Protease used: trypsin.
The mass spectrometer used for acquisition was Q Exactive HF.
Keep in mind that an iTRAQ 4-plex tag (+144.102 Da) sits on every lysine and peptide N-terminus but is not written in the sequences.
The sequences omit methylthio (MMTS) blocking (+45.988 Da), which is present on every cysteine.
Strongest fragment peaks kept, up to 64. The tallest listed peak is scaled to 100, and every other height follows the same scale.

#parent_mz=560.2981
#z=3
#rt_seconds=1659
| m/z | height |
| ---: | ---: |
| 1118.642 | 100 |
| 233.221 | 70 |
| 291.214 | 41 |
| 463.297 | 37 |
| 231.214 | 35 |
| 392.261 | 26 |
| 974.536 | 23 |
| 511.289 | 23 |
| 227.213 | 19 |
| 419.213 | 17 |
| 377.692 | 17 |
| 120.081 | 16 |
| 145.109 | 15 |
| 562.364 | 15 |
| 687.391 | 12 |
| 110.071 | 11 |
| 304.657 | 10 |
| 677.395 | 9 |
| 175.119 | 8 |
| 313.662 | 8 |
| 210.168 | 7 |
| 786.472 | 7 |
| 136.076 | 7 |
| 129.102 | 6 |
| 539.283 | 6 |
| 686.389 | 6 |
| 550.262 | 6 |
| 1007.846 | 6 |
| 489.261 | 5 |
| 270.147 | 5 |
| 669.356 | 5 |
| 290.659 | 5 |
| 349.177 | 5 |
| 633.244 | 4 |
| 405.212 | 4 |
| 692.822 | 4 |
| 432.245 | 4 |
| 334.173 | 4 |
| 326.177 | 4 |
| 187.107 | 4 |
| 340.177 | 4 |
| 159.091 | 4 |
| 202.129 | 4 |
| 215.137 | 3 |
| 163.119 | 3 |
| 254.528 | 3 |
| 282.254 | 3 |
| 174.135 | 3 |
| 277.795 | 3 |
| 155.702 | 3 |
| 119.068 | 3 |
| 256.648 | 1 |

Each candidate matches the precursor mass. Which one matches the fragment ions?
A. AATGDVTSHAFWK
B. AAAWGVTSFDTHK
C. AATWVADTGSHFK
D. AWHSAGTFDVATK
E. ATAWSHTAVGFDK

D
Matched b and y fragment ions: 1 for A, 1 for B, 1 for C, 10 for D and 1 for E.

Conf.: 99%
Explained peaks: {"291.214": "y1+", "392.261": "y2+", "463.297": "y3+", "562.364": "y4+", "677.395": "y5+", "539.283": "b3+", "270.147": "b3++", "313.662": "b4++", "349.177": "b5++", "377.692": "b6++", "304.657": "b4-H2O++", "340.177": "b5-H2O++", "419.213": "b7-H2O++", "550.262": "b9-H2O++", "511.289": "a3+", "110.071": "H immonium", "120.081": "F immonium", "159.091": "W immonium", "145.109": "tag ion"}